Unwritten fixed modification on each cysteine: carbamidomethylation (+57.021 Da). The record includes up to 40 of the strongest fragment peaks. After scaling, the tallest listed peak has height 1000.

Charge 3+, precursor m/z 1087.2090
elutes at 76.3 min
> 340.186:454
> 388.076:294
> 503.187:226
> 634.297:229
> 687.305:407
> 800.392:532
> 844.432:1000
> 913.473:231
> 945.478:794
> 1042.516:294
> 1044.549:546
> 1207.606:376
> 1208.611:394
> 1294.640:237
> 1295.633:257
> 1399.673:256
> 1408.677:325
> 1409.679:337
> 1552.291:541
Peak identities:
340.186 → int. EPL
503.187 → b4
634.297 → y5
687.305 → b6
800.392 → b7
844.432 → y7
913.473 → b8
945.478 → y8
1042.516 → b9
1044.549 → y9
1207.606 → y10
1208.611 → y10 13C
1294.640 → y11
1295.633 → y11 13C
1399.673 → b12
1408.677 → y12
1409.679 → y12 13C
Candidate peptides:
1. YSHDIALLELDEPLELNSYVTPICIADR	highly likely
Precursor mass error: -2.0 ppm
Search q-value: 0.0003
Protein match: Coagulation factor IX (F9, P00741)
Taxon: Bos taurus
Order taken from the database: Y1-D4, I5-A6, L10-E12, P13-L16, P22-I23, C24-R28

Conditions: Origin (species): Bos taurus. Experimental condition: strain: TBL20 (BL20 infected with Theileria annulata Hissar); material: extracellular vesicles from culture supernatant; treatment: Theileria annulata infection; time: 12 hours conditioning; medium: RPMI with 20% EV-depleted fetal calf serum; extract: ultracentrifugation EV pellet, tryptic digest. Protein cleavage by trypsin. The spectra were recorded on Q Exactive.